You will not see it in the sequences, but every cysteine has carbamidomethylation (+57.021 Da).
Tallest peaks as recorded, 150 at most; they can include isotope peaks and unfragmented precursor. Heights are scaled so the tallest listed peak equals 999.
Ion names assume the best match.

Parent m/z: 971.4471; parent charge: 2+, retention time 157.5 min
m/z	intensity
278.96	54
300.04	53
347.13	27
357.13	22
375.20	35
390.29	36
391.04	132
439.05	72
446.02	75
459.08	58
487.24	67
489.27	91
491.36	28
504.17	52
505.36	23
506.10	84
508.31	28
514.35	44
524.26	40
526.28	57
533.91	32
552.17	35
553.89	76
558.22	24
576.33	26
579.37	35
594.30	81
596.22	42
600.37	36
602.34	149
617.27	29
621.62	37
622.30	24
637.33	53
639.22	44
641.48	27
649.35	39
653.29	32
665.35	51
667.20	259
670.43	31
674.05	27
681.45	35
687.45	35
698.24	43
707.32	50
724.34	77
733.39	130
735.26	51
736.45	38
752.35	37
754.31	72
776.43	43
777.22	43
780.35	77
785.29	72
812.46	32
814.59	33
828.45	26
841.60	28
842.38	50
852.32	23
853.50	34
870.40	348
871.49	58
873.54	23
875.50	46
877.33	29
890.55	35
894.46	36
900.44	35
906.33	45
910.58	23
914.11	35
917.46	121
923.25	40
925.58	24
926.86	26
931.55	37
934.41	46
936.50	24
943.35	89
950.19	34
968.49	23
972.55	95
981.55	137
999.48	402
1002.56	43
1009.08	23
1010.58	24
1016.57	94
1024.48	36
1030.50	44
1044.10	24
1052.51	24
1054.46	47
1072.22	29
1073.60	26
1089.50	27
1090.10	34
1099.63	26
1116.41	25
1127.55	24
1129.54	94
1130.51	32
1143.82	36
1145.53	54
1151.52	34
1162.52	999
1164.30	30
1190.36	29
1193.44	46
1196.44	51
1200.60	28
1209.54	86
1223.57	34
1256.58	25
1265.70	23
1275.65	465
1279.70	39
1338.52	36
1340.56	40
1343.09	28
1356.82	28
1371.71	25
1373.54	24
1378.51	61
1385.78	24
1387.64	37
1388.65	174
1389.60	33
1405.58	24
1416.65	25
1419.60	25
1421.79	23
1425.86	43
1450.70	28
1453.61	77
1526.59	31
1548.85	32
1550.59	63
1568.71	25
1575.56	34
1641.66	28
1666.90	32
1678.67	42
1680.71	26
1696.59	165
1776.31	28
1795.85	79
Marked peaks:
m/z 375.20: y3 +EVK
m/z 489.27: y4 +N
m/z 602.34: y5 +L
m/z 733.39: y6 +M
m/z 870.40: y7 +H
m/z 999.48: y8 +E
m/z 1162.52: y9 +Y
m/z 1275.65: y10 +L
m/z 1388.65: y11 +L
m/z 391.04: b3 +DCD
m/z 667.20: b5 +YL
m/z 780.35: b6 +L
m/z 943.35: b7 +Y
m/z 1209.54: b9 +EH
m/z 1340.56: b10 +M
m/z 1453.61: b11 +L
m/z 1696.59: b13 +NE
m/z 1795.85: b14 +V
m/z 981.55: y8-H2O
m/z 1145.53: y9-NH3
m/z 1371.71: y11-NH3
m/z 1054.46: b8-H2O
m/z 1550.59: b12-NH3
m/z 1678.67: b13-H2O
m/z 639.22: a5
m/z 752.35: a6
m/z 871.49: y7+i
m/z 1389.60: y11+i
Assignment: DCDYLLYEHMLNEVK, 99%
Elemental formula: C85H128N20O28S2; Monoisotopic mass: 1940.8648 Da; Error: +7.6 ppm; Bonds covered: 12 of 14; Observed mass: 1940.880 Da; Order not fixed by the main ion series: D1-D3

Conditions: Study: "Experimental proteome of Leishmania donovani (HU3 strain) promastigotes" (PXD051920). Species sampled: Leishmania donovani. The sample: strain: HU3; material: promastigote cells; time: mid-logarithmic growth phase; medium: RPMI with 10% fetal bovine serum and hemin. The protein sample was treated with trypsin for digestion. The spectra were recorded on LTQ Orbitrap Velos. Expect fragment mass errors of up to 0.5 m/z.